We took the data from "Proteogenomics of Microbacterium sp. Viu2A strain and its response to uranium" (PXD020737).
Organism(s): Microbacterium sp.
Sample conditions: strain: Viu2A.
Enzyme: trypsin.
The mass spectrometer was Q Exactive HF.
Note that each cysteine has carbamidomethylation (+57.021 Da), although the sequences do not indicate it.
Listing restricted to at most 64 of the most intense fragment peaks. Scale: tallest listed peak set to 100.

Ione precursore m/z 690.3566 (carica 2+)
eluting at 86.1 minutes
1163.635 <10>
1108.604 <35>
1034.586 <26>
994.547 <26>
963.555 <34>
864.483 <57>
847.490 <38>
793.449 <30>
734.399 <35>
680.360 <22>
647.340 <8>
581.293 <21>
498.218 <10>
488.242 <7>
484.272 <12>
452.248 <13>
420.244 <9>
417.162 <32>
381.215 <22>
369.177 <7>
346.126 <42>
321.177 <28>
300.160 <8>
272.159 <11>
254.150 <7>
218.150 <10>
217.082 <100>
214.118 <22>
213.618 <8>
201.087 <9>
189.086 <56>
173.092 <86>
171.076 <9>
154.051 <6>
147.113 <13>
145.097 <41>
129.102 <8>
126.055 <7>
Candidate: SEEAVALVEAYAK (near certain)
Chemical formula: C61H98N14O22
Calculated monoisotopic mass: 1378.6980 Da
Precursor mass error: +0.5 ppm
Backbone bonds with an ion: 11 of 12
Measured neutral mass: 1378.699 Da
Residues whose order the peaks leave open: S1-E2
Peak annotations: y1-H2O (129.102), y1 (147.113), a2 (189.086), int EA (201.087), b2 (217.082), y2 (218.150), b3 (346.126), y3 (381.215), b4 (417.162), y4 (452.248), b5-H2O (498.218), y5 (581.293), y6 (680.360), y7 (793.449), y8 (864.483), y9 (963.555), y10 (1034.586), y11 (1163.635)
Further peaks fit a co-eluting peptide: TAVNFLTNVVSSK, 2+, precursor 690.38. Ions: b2 (173.092), b3 (272.159), y3 (321.177), y4 (420.244), y8 (847.490), y10 (1108.604)